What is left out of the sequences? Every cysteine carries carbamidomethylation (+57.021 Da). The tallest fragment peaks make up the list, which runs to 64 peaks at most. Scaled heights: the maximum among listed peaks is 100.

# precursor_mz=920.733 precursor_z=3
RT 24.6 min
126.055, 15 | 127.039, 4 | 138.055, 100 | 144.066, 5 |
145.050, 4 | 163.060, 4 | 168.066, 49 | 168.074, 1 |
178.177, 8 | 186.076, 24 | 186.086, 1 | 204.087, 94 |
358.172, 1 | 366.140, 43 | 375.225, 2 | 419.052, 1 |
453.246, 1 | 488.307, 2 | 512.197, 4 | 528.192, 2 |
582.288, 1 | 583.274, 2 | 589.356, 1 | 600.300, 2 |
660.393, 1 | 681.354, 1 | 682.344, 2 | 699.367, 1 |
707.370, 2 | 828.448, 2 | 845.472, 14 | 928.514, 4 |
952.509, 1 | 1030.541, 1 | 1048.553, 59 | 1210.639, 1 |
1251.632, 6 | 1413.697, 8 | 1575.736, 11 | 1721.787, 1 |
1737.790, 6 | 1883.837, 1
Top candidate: ANATIEVK, glycosylated (about 1915 Da of glycan, composition uncertain)
Reliability: good, 90%
Runners-up: none
Fragment ions:
126.055, 15 = none | 127.039, 4 = none | 138.055, 100 = HexNAc fragment oxonium | 144.066, 5 = HexNAc fragment oxonium |
145.050, 4 = none | 163.060, 4 = none | 168.066, 49 = HexNAc-2H2O oxonium | 168.074, 1 = b2-H2O |
178.177, 8 = none | 186.076, 24 = HexNAc-H2O oxonium | 186.086, 1 = b2 | 204.087, 94 = HexNAc oxonium |
358.172, 1 = b4 | 366.140, 43 = HexHexNAc oxonium | 375.225, 2 = y3 | 419.052, 1 = none |
453.246, 1 = b5-H2O | 488.307, 2 = y4 | 512.197, 4 = HexHexNAcFuc oxonium | 528.192, 2 = Hex2HexNAc oxonium |
582.288, 1 = b6-H2O | 583.274, 2 = b6-NH3 | 589.356, 1 = y5 | 600.300, 2 = b6 |
660.393, 1 = y6 | 681.354, 1 = b7-H2O | 682.344, 2 = b7-NH3 | 699.367, 1 = b7 |
707.370, 2 = none | 828.448, 2 = none | 845.472, 14 = Y0 | 928.514, 4 = none |
952.509, 1 = none | 1030.541, 1 = none | 1048.553, 59 = Y1 | 1210.639, 1 = none |
1251.632, 6 = Y2 | 1413.697, 8 = Y3 | 1575.736, 11 = Y4 | 1721.787, 1 = none |
1737.790, 6 = Y5 | 1883.837, 1 = none

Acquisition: Recorded for this sample: organism: Mus musculus; material: brain; treatment: hexosaminidase. Digestion protease: trypsin. Instrument: Orbitrap Fusion Lumos (fragmentation by HCD).